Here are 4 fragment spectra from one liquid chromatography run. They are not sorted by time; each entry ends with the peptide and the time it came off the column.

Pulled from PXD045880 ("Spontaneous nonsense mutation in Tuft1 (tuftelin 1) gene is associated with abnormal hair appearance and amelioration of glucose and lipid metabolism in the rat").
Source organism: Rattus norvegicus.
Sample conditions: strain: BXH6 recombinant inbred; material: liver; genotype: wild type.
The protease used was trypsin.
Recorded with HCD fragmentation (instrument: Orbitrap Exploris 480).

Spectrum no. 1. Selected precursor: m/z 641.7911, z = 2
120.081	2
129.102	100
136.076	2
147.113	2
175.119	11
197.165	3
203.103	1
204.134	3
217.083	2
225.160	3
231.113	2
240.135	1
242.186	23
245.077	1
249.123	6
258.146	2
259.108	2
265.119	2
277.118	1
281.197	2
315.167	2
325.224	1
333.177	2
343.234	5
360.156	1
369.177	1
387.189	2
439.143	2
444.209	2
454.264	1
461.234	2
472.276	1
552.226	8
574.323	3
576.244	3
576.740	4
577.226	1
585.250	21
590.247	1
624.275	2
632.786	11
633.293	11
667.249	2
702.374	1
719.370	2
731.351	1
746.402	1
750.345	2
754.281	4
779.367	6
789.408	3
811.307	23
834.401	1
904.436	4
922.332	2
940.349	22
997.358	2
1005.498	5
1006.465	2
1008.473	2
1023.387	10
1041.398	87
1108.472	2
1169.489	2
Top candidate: LKTEGSDLC[Methylthio]DR 99%
Ions assigned: 175.12 [y1] | 439.14 [y3] | 552.23 [y4] | 667.25 [y5] | 754.28 [y6] | 811.31 [y7] | 940.35 [y8] | 1041.40 [y9] | 1169.49 [y10] | 585.25 [y10^2] | 242.19 [b2] | 343.23 [b3] | 472.28 [b4] | 731.35 [b7] | 1108.47 [b10] | 922.33 [y8-H2O] | 1023.39 [y9-H2O] | 576.24 [y10-H2O^2] | 576.74 [y10-NH3^2] | 225.16 [b2-NH3] | 325.22 [b3-H2O] | 454.26 [b4-H2O] | 632.79 [parent-H2O^2] | 633.29 [parent-H2O^2+i]
Further peaks fit a co-eluting peptide: EFTDSQLQEGK (2+), giving 147.11 [y1] | 204.13 [y2] | 277.12 [b2] | 333.18 [y3] | 461.23 [y4] | 574.32 [y5] | 702.37 [y6] | 789.41 [y7] | 904.44 [y8]
RT: 37.7 min

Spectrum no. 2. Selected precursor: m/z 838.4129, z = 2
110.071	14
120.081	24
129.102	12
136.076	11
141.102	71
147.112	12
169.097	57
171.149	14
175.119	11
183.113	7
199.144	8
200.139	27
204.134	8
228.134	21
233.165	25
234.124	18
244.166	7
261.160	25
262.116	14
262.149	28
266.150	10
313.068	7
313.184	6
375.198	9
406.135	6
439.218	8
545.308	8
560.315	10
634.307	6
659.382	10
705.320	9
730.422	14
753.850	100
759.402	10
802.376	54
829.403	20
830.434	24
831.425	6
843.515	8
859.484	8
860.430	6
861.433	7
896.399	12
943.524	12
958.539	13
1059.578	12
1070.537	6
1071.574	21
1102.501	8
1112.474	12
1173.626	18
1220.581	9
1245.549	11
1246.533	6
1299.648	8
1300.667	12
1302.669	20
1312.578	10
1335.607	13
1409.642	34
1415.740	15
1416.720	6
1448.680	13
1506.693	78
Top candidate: QVIDC[Methylthio]QLADVNNLGK 99%
Ions assigned: 147.11 [y1] | 204.13 [y2] | 545.31 [y5] | 759.40 [y7] | 830.43 [y8] | 943.52 [y9] | 1071.57 [y10] | 1220.58 [y11] | 1335.61 [y12] | 1448.68 [y13] | 228.13 [b2] | 1245.55 [b11] | 129.10 [y1-H2O] | 439.22 [b4-NH3] | 200.14 [a2] | 829.40 [parent-H2O^2]
Further peaks fit a co-eluting peptide: APPPSLTDC[Methylthio]IGTVDSR (2+), giving 169.10 [b2] | 175.12 [y1] | 262.15 [y2] | 266.15 [b3] | 896.40 [y8] | 1112.47 [y10] | 1312.58 [y12] | 1409.64 [y13] | 1506.69 [y14]
RT: 92.1 min

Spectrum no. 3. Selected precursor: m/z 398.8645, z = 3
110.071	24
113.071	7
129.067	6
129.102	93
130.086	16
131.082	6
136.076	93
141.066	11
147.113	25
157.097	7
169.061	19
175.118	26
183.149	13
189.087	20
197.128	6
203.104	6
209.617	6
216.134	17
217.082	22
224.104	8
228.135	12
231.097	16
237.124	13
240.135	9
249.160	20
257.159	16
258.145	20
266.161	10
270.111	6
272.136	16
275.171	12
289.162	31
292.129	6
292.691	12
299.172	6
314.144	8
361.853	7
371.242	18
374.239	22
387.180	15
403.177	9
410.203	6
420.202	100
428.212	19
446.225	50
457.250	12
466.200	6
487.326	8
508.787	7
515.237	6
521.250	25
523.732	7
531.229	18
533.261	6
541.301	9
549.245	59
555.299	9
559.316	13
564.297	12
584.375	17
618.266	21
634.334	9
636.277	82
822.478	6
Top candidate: SKTEISEMNR 99%
Ions assigned: 175.12 [y1] | 289.16 [y2] | 420.20 [y3] | 549.25 [y4] | 636.28 [y5] | 216.13 [b2] | 446.23 [b4] | 272.14 [y2-NH3] | 403.18 [y3-NH3] | 531.23 [y4-H2O] | 618.27 [y5-H2O] | 299.17 [b3-H2O] | 428.21 [b4-H2O] | 541.30 [b5-H2O]
RT: 21.8 min

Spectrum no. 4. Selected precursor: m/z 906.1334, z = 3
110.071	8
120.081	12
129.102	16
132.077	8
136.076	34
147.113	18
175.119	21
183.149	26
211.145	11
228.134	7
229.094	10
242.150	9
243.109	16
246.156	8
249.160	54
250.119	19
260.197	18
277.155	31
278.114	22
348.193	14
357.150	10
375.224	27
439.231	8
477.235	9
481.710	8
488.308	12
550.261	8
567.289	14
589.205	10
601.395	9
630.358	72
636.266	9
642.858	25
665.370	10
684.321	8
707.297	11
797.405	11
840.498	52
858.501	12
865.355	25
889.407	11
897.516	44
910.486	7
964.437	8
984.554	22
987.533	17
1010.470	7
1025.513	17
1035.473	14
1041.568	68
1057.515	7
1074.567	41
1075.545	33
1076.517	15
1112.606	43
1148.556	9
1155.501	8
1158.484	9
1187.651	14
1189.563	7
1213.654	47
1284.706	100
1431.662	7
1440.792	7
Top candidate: NYTQEASLGALQNLTAGSGPIPTSVAR 99%
Ions assigned: 175.12 [y1] | 246.16 [y2] | 630.36 [y6] | 840.50 [y8] | 897.52 [y9] | 984.55 [y10] | 1041.57 [y11] | 1112.61 [y12] | 1213.65 [y13] | 1440.79 [y15] | 278.11 [b2] | 636.27 [b5] | 707.30 [b6] | 964.44 [b9] | 1035.47 [b10] | 1148.56 [b11] | 889.41 [b8-H2O] | 250.12 [a2] | 183.15 [int. PI-CO] | 211.15 [int. PI] | 228.13 [int. NL] | 242.15 [int. LQ] | 243.11 [int. QN] | 136.08 [Y immonium]
RT: 101.0 min